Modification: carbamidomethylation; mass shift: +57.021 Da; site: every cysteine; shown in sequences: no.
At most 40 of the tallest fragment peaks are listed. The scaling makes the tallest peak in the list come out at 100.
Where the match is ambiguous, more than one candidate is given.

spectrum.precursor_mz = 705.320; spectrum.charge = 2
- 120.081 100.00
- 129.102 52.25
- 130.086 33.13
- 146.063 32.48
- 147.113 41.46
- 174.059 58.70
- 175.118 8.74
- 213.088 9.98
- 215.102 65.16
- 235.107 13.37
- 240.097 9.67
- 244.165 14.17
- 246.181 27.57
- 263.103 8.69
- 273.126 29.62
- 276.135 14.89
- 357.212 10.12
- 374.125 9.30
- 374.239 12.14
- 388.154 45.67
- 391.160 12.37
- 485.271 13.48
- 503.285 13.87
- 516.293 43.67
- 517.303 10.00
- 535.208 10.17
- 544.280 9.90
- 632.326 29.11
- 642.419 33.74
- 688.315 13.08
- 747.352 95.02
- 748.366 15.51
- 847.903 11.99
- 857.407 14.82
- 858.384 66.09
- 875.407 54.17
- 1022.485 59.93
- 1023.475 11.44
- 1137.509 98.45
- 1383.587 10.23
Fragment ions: 147.113 is y1 +K, 246.181 is y2 +V, 374.239 is y3 +Q, 503.285 is y4 +E, 632.326 is y5 +E, 747.352 is y6 +D, 875.407 is y7 +Q, 1022.485 is y8 +F, 1137.509 is y9 +D, 174.059 is b1 +(+42.01)-M, 273.126 is b2 +V, 388.154 is b3 +D, 129.102 is y1-H2O, 130.086 is y1-NH3, 357.212 is y3-NH3, 485.271 is y4-H2O, 857.407 is y7-H2O, 858.384 is y7-NH3, 146.063 is a1, 215.102 is internal VD, 235.107 is internal DF-CO, 263.103 is internal DF, 276.135 is internal FQ, 391.160 is internal DFQ, 120.081 is imm(F)
Rank 1: (+42.01)-MVDFQDEEQVK
Match probability: 99%
Close rivals: nothing close
Modified residues: acetylation on the N-terminus | Calculated monoisotopic mass: 1408.6180 Da | Intensity explained: 82% | Backbone bonds with an ion: 10 of 10 | From protein: Cytochrome c oxidase assembly factor 7 (COA7, Q96BR5) | Protein positions: 4-14

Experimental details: Sample from Homo sapiens. Fragmentation type: HCD.